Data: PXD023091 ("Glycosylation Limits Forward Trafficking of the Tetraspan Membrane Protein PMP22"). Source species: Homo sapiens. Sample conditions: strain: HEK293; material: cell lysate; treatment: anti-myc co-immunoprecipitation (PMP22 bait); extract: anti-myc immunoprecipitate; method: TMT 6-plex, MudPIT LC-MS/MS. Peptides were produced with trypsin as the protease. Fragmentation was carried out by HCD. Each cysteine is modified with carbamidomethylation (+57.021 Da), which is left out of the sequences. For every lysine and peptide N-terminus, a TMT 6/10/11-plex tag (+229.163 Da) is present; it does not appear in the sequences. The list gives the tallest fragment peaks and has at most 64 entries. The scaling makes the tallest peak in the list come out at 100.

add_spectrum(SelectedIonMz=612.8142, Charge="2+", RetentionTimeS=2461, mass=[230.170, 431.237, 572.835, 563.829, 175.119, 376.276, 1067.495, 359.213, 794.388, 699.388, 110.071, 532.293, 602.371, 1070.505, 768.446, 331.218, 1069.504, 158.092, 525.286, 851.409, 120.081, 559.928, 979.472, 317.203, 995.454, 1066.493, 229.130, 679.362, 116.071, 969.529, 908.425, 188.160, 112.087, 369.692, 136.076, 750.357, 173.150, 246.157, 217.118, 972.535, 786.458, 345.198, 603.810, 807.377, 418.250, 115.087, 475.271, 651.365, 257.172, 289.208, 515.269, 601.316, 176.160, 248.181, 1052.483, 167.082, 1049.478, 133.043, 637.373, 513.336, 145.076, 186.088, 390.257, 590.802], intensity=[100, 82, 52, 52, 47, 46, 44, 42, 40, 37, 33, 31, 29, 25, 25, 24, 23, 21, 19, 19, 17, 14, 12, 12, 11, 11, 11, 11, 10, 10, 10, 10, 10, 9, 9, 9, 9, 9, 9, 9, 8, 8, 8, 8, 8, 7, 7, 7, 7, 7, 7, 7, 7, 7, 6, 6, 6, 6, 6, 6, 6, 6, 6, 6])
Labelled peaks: {"y1 +R": 175.119, "y2 +A": 246.157, "y4 +GQ": 431.237, "y7 +GFD": 750.357, "y8 +G": 807.377, "y9 +T": 908.425, "b1 +S": 317.203, "b2 +T": 418.250, "b3 +G": 475.271, "b4 +G": 532.293, "b5 +F": 679.362, "b6 +D": 794.388, "b7 +G": 851.409, "b8 +Q": 979.472, "y1-NH3": 158.092, "y2-NH3": 229.130, "a1": 289.208, "a2": 390.257, "a5": 651.365, "precursor-H2O²⁺": 603.810, "imm R-NH3": 112.087, "imm F": 120.081, "whole tag": 230.170}
Top hit: STGGFDGQAR
P(correct): 99%
Modified residues: only the fixed ones; Theoretical neutral mass: 1223.6098 Da; Precursor error: +3.3 ppm; Matched intensity: 42%; Bond coverage: 9 of 9; From protein: RNA-binding protein 14 (RBM14, Q96PK6); Organism: Homo sapiens; Measured neutral mass: 1223.614 Da